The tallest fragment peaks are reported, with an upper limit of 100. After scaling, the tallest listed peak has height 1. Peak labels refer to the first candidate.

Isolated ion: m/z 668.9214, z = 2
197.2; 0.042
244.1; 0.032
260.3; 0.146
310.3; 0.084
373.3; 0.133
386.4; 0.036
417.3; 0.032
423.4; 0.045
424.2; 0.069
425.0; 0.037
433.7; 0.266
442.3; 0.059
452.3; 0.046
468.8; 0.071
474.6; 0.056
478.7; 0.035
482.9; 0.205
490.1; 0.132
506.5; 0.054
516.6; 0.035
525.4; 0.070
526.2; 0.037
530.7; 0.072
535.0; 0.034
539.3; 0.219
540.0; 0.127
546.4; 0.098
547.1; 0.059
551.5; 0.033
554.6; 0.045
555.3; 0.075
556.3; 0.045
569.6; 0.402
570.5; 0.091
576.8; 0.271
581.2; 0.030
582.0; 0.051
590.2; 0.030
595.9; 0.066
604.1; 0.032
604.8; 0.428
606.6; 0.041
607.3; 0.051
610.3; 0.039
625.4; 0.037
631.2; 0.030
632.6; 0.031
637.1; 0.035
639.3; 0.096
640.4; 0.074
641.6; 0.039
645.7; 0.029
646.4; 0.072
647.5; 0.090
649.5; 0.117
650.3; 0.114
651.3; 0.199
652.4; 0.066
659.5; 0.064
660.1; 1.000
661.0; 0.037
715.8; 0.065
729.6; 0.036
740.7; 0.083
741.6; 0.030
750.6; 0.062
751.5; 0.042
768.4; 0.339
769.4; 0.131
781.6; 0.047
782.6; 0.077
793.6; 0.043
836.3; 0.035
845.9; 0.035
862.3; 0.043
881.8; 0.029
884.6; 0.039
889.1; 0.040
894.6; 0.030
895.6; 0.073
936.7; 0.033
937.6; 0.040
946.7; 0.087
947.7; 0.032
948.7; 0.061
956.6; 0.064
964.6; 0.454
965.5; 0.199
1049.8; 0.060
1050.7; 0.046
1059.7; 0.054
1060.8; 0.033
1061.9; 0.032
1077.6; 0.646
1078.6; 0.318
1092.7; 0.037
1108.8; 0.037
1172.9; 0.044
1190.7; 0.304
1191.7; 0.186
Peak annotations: 260.3 is y2+ | 373.3 is y3+ | 424.2 is b4-H2O+ | 442.3 is b4+ | 482.9 is b9++ | 539.3 is b10++ | 555.3 is b5+ | 569.6 is y5+ | 570.5 is y5+ isotope | 604.8 is y11++ | 651.3 is b6-H2O+ | 660.1 is precursor-H2O++ | 768.4 is b7+ | 769.4 is b7+ isotope | 782.6 is y7+ | 895.6 is y8+ | 946.7 is b9-H2O+ | 947.7 is b9-H2O+ isotope | 964.6 is b9+ | 965.5 is b9+ isotope | 1077.6 is b10+ | 1078.6 is b10+ isotope | 1190.7 is b11+ | 1191.7 is b11+ isotope
Top hit: EVGRLNVPVILK
Probability correct: 99%
Calculated monoisotopic mass: 1335.8238 Da
Precursor mass error: +3.3 ppm
Share of listed intensity explained: 57%
Cleavages seen: 7 of 11
From protein: 3-deoxy-7-phosphoheptulonate synthase (BAE27_06605, A0A1E7YZJ6)
Residues: 197-208
Taxon: Acidithiobacillus caldus
Residues whose order the peaks leave open: V2-R4, N6-V7, P8-V9

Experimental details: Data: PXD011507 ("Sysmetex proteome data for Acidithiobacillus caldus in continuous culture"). The sample was prepared from Acidithiobacillus caldus. Sample details: strain: DSM 8584; genome: GCF_000175575.2; setting: axenic continuous culture, 38 °C; medium: Mackintosh basal salt medium with 5 mM potassium tetrathionate, pH 2.0. Protease used: trypsin. Instrument = LTQ Orbitrap Elite; fragmentation = CID. Fragment tolerance: 0.5 m/z.